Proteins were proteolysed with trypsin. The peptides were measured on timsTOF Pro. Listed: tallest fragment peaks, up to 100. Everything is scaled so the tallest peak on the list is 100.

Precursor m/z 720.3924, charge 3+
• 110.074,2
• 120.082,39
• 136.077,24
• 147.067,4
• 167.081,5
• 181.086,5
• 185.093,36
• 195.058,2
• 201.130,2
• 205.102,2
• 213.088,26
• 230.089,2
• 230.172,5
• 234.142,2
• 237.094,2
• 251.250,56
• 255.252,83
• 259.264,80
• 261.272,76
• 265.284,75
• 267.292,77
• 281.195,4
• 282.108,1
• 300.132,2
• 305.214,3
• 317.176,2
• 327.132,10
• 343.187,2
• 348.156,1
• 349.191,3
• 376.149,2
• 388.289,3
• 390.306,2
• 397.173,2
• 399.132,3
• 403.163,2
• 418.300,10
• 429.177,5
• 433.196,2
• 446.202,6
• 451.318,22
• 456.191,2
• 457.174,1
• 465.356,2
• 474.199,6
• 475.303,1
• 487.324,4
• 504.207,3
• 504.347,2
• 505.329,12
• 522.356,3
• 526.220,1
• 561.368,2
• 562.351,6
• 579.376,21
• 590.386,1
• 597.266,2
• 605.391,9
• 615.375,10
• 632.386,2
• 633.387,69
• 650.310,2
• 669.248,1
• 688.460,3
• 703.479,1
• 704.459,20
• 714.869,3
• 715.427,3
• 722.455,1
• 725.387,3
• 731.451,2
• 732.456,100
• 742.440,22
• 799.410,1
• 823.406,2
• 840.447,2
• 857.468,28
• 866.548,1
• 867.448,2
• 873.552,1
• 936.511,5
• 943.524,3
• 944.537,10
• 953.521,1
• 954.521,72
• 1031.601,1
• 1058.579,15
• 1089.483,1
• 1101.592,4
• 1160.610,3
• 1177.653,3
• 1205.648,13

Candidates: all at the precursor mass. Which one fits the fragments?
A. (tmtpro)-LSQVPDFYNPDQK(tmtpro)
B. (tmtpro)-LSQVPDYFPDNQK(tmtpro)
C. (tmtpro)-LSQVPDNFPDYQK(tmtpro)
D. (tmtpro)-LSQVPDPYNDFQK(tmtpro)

Select C ((tmtpro)-LSQVPDNFPDYQK(tmtpro)).

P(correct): 99%
Interpreted peaks:
immonium F: 120.082
immonium Y: 136.077
int(PD-CO): 185.093
int(PD): 213.088
intact tag: 305.214
int(PDN): 327.132
int(PDY): 376.149
a1: 390.306
b1: 418.300
y1: 451.318
int(PDNF): 474.199
b2-H2O: 487.324
int(PDYQ): 504.207
b2: 505.329
y2-H2O: 561.368
y2-NH3: 562.351
y2: 579.376
a3: 605.391
b3-H2O: 615.375
b3: 633.387
a4: 704.459
b4-NH3: 715.427
b4: 732.456
y3: 742.440
y4-NH3: 840.447
y4: 857.468
y5-H2O: 936.511
b6: 944.537
y5: 954.521
b7: 1058.579
y6: 1101.592
a8: 1177.653
b8: 1205.648